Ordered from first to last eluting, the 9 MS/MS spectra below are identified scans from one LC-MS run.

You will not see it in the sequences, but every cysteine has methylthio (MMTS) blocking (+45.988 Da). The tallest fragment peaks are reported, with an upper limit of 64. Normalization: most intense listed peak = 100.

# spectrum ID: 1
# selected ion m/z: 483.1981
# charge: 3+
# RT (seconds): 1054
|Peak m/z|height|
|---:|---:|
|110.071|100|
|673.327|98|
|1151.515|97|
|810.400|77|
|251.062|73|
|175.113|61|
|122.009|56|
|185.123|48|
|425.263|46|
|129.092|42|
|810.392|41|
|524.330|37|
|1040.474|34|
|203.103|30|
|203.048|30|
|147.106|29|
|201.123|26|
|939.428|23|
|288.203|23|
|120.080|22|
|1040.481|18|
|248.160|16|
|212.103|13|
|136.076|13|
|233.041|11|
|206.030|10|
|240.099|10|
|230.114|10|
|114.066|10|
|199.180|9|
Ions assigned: 110.071 immonium H, 122.009 a1, 212.103 QT-H2O internal, 230.114 QT internal, 288.203 y2, 425.263 y3, 524.330 y4, 673.327 y5, 810.392 y6, 939.428 y7, 1040.474 y8, 1151.515 y9-NH3
Putative IDs:
1) CEQTEHCVHLR at M+1 (99%)
Chemical formula: C56H91N19O18S4 | Theoretical neutral mass: 1445.5672 Da | Matched intensity: 52% | Backbone bonds with an ion: 7 of 10 | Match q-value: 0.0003

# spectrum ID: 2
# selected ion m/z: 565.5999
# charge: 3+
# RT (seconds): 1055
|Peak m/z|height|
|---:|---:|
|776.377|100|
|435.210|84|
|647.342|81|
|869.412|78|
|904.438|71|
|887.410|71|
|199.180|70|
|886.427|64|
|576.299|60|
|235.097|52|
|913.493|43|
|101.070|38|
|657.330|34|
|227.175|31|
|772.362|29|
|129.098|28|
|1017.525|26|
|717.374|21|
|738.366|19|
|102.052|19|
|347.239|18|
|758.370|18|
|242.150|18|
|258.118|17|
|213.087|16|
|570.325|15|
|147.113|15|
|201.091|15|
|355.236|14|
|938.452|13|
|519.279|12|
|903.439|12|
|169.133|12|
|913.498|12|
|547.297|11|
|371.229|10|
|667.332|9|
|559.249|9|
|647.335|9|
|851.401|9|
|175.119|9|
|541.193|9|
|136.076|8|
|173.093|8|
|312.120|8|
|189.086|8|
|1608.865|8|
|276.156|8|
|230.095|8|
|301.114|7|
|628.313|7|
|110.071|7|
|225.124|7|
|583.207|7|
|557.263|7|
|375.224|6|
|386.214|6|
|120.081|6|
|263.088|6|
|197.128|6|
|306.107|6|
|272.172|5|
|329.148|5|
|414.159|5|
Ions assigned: 101.070 immonium Q, 136.076 immonium Y, 147.113 y1, 276.156 y2, 375.224 y3, 557.263 b5, 628.313 b6, 667.332 y5, 738.366 y6, 938.452 y8
Putative IDs:
1) GKENQAEAEAEYVEK (90%)
Chemical formula: C71H111N19O29 | Theoretical neutral mass: 1693.7795 Da | Matched intensity: 9% | Backbone bonds with an ion: 8 of 14

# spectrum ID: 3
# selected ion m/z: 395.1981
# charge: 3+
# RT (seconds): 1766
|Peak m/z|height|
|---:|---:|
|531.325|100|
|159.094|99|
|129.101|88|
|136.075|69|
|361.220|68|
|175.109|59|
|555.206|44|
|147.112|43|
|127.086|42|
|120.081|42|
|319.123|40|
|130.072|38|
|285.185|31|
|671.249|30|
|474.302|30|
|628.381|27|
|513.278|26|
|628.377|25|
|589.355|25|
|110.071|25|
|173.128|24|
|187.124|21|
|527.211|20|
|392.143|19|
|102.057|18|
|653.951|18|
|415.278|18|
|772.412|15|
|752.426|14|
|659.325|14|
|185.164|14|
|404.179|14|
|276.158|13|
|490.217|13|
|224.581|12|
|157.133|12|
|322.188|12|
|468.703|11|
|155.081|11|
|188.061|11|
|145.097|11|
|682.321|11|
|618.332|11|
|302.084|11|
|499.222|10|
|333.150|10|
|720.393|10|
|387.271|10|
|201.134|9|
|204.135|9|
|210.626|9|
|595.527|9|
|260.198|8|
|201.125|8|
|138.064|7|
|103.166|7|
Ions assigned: 136.075 immonium Y, 188.061 b4-NH3^2, 361.220 y3, 392.143 b4, 474.302 y4, 527.211 a5, 531.325 y5, 555.206 b5, 628.377 y6
Putative IDs:
1) KGCGYPGISVR at M+1 (99%)
Chemical formula: C50H83N15O14S2 | Theoretical neutral mass: 1181.5685 Da | Matched intensity: 27% | Backbone bonds with an ion: 5 of 10 | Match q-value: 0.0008

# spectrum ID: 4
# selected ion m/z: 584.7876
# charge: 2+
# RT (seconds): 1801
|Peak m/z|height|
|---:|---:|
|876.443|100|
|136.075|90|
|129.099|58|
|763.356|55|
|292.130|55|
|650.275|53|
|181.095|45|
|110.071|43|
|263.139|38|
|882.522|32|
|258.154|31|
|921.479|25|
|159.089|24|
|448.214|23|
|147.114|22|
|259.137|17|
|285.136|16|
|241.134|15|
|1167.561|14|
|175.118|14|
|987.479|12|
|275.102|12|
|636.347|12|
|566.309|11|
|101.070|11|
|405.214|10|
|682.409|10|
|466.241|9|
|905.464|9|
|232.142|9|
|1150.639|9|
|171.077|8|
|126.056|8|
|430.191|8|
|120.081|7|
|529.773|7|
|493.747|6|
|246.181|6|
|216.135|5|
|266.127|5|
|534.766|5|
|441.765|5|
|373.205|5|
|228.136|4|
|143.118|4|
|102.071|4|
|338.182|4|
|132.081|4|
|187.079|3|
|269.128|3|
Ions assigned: 101.070 immonium Q, 136.075 immonium Y, 175.118 y1, 232.142 y2, 275.102 b2-NH3, 292.130 b2, 405.214 b3, 448.214 y4, 493.747 y9-H2O^2, 650.275 y6, 763.356 y7, 876.443 y8, 987.479 y9-NH3, 1167.561 prec
Putative IDs:
1) YQLLSDSEGR at M+1 (99%)
Chemical formula: C49H78N14O19 | Theoretical neutral mass: 1166.5568 Da | Matched intensity: 47% | Backbone bonds with an ion: 6 of 9 | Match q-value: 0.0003

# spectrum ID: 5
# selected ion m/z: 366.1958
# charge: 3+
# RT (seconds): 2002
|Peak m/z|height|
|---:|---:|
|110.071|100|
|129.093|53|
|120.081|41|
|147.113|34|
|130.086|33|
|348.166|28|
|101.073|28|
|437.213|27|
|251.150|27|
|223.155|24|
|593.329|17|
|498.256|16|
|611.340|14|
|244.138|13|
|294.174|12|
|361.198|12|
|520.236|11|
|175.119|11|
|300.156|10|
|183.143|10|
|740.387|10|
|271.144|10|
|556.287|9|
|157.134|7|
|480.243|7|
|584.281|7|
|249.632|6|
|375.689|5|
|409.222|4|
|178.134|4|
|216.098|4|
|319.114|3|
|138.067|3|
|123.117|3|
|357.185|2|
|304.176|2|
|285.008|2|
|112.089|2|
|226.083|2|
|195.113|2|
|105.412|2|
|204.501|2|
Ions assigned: 110.071 immonium H, 112.089 immonium R-NH3, 175.119 y1, 249.632 y3^2, 361.198 y2, 480.243 y3-H2O, 498.256 y3, 593.329 y4-H2O, 611.340 y4, 740.387 y5
Putative IDs:
1) GAINEIHWR at M+1 (90%)
Chemical formula: C49H74N16O13 | Theoretical neutral mass: 1094.5621 Da | Matched intensity: 31% | Backbone bonds with an ion: 5 of 8 | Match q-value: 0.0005

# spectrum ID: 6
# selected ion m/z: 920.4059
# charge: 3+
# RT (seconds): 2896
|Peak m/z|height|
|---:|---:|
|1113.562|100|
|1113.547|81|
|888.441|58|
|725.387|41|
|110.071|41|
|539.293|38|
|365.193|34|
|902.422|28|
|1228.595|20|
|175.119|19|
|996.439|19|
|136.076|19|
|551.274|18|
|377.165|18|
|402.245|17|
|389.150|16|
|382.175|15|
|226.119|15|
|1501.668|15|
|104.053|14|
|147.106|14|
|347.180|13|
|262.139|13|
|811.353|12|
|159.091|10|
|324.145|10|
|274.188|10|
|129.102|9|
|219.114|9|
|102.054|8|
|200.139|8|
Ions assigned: 102.054 immonium E, 104.053 immonium M, 110.071 immonium H, 136.076 immonium Y, 159.091 immonium W, 175.119 y1, 200.139 a2, 226.119 PQ internal, 274.188 y2, 324.145 HW internal, 347.180 b3-H2O, 365.193 b3, 389.150 QME internal, 402.245 y3, 551.274 b4, 725.387 y5, 811.353 b6, 888.441 y6, 996.439 b8, 1113.562 y8, 1228.595 y9, 1501.668 y12
Putative IDs:
1) NLHWMEGQMESGEDPQYWHQVR at M+2 (99%)
Chemical formula: C120H169N35O37S2 | Theoretical neutral mass: 2756.1860 Da | Matched intensity: 70% | Backbone bonds with an ion: 12 of 21 | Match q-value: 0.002

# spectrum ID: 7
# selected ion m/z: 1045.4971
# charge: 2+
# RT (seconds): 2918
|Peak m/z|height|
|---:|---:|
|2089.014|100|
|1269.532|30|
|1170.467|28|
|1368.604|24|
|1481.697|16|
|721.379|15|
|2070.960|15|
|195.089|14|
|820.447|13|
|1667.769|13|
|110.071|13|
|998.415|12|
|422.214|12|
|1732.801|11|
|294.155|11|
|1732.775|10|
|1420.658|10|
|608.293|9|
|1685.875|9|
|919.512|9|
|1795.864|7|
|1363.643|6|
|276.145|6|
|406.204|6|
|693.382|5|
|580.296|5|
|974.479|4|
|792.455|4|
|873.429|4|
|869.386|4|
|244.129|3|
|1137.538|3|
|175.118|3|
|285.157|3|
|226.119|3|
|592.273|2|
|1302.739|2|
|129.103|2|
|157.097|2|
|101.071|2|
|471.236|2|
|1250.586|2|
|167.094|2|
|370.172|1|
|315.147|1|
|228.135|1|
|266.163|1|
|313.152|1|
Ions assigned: 101.071 immonium Q, 110.071 immonium H, 129.103 GV-CO internal, 157.097 GV internal, 167.094 a2, 175.118 y1, 195.089 b2, 228.135 VQ internal, 266.163 a3, 276.145 b3-H2O, 285.157 GVQ internal, 294.155 b3, 315.147 QW internal, 406.204 y4, 422.214 b4, 471.236 GVQW internal, 580.296 a5, 592.273 y6, 608.293 b5, 693.382 a6, 721.379 b6, 792.455 a7, 820.447 b7, 919.512 b8, 998.415 y9, 1170.467 y11, 1269.532 y12, 1368.604 y13, 1481.697 y14, 1667.769 y15
Putative IDs:
1) HGVQWLVVGDENYGEGSSR at M+1 (99%)
Chemical formula: C90H133N27O31 | Theoretical neutral mass: 2087.9661 Da | Matched intensity: 58% | Backbone bonds with an ion: 11 of 18 | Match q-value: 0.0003

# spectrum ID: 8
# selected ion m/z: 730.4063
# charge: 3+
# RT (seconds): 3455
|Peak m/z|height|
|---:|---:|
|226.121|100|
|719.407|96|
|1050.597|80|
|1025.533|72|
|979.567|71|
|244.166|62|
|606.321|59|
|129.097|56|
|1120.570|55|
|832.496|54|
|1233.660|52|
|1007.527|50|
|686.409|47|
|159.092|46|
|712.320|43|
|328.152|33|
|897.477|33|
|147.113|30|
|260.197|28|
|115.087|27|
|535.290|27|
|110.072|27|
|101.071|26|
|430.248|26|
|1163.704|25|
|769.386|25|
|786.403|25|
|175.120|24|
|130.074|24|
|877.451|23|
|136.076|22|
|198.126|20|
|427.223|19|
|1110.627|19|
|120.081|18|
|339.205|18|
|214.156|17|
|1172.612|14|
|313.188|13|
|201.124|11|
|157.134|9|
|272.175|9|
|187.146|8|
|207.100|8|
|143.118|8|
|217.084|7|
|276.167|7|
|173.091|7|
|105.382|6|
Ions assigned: 101.071 immonium Q, 120.081 immonium F, 130.074 y2-NH3^2, 159.092 immonium W, 173.091 AT internal, 175.120 y1, 276.167 y2, 313.188 PSK internal, 535.290 y5, 606.321 y6, 719.407 y7, 769.386 b6, 832.496 y8, 897.477 b7, 979.567 y9, 1007.527 b18^2, 1025.533 b8, 1050.597 y10, 1163.704 y11
Putative IDs:
1) WQRNPSKQIAFILAATSTR at M+1 (99%)
Chemical formula: C98H158N30O27 | Theoretical neutral mass: 2187.1913 Da | Matched intensity: 48% | Backbone bonds with an ion: 11 of 18 | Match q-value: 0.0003

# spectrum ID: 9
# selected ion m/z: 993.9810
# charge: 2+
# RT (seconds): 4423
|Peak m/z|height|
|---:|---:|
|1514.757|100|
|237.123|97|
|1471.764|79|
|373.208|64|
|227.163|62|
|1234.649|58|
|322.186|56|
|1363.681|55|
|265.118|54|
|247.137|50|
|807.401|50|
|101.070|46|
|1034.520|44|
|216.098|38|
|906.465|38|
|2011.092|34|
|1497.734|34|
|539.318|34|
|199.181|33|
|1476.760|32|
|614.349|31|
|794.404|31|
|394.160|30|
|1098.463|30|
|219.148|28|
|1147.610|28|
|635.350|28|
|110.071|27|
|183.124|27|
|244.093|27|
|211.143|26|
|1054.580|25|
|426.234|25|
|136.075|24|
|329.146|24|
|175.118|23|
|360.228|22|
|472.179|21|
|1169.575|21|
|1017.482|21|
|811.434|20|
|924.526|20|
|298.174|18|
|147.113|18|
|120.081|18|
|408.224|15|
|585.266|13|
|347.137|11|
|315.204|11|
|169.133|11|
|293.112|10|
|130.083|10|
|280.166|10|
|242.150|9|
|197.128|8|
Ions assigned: 101.070 immonium Q, 120.081 immonium F, 136.075 immonium Y, 175.118 y1, 322.186 y2, 347.137 b3, 635.350 y5, 807.401 y7, 906.465 y8, 1017.482 y9-NH3, 1034.520 y9, 1147.610 y10, 1234.649 y11, 1363.681 y12, 1476.760 y13
Putative IDs:
1) MSQYLESLQVGDVVDFR at M+1 (95%)
Chemical formula: C87H136N22O29S | Theoretical neutral mass: 1984.9564 Da | Matched intensity: 30% | Backbone bonds with an ion: 11 of 16 | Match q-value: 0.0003

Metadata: The sample material stems from Acipenser baerii. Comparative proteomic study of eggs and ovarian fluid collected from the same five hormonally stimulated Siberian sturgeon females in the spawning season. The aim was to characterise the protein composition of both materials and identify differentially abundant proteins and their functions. The peptides come from proteins digested with trypsin. The instrument was Orbitrap Exploris 480.